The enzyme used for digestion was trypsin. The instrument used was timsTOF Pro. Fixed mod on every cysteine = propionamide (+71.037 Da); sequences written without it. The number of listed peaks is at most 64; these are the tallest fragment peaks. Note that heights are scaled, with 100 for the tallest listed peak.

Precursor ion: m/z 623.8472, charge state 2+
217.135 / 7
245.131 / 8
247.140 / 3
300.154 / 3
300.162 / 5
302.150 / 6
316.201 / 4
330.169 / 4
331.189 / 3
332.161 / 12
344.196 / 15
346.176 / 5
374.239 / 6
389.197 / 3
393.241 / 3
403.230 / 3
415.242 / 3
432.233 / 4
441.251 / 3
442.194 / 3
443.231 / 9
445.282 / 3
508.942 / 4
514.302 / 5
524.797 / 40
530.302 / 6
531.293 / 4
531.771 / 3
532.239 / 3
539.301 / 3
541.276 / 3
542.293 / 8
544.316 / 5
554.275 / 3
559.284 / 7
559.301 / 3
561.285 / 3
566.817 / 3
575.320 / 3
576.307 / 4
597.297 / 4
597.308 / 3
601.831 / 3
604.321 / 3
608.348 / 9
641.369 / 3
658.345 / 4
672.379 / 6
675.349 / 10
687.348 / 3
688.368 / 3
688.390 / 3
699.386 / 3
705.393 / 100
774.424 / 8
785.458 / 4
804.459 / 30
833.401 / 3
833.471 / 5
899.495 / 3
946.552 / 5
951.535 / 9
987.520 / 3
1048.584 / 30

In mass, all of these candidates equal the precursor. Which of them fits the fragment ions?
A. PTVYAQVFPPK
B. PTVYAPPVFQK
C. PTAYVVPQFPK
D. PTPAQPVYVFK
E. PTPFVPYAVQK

E

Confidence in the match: high
What each peak is: 217.135 (int. PF-28), 245.131 (int. PF), 332.161 (int. PYA), 344.196 (int. PFV), 346.176 (int. TPF), 374.239 (y3), 441.251 (int. PFVP), 443.231 (b4), 445.282 (y4), 514.302 (a5), 524.797 (y9(2+)), 542.293 (b5), 575.320 (y10(2+)), 608.348 (y5), 675.349 (int. PFVPYA), 688.368 (y6-17), 705.393 (y6), 804.459 (y7), 951.535 (y8), 1048.584 (y9)